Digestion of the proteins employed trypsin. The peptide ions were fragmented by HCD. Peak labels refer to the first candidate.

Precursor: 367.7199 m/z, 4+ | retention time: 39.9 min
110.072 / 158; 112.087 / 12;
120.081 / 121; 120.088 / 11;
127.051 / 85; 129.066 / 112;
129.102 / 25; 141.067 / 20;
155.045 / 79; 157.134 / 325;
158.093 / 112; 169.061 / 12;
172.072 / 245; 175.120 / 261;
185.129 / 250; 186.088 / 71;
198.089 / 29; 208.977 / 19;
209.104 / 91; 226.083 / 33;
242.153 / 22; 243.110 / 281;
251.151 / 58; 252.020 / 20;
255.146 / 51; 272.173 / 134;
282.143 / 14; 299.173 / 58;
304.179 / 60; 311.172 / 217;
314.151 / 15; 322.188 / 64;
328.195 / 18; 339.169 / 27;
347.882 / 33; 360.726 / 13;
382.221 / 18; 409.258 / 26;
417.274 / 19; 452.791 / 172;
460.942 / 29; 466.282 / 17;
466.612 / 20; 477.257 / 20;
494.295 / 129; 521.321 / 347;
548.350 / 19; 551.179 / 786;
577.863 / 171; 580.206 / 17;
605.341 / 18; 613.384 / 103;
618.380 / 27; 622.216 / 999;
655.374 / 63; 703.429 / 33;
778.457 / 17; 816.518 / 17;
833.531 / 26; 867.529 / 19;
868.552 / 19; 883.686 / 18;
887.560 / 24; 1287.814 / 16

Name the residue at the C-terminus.
Arginine [R].

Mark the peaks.
521.321 -> y8++ | 243.110 -> b3 | 175.120 -> y1 | 452.791 -> y7++ | 577.863 -> y9++ | 110.072 -> immonium H | 158.093 -> y1-NH3 | 129.066 -> b2 | 613.384 -> y10++ | 322.188 -> int. AIH | 299.173 -> int. NAI | 226.083 -> b3-NH3 | 347.882 -> y8+++ | 703.429 -> y5-NH3 | 833.531 -> y6 | 409.258 -> y10+++ | 887.560 -> y7-NH3 | 466.612 -> y12+++ M+1 | 477.257 -> y3-NH3 | 417.274 -> y6++ | 816.518 -> y6-NH3 | 466.282 -> y12+++ | 314.151 -> b4 | 360.726 -> y5++ | 112.087 -> immonium R-NH3

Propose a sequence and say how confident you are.
1) AGNAIHAILLYRR (very high)

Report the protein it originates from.
Carnitine O-palmitoyltransferase 1, liver isoform (CPT1A, P50416), residues 272 to 284.

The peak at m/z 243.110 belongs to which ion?
What appears at m/z 243.110 is b3, namely the first 3 residues (AGN), charge 1+.

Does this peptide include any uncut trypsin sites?
Cleavage did not occur after R12; the total is 1.

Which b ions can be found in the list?
b2, b3 and b4.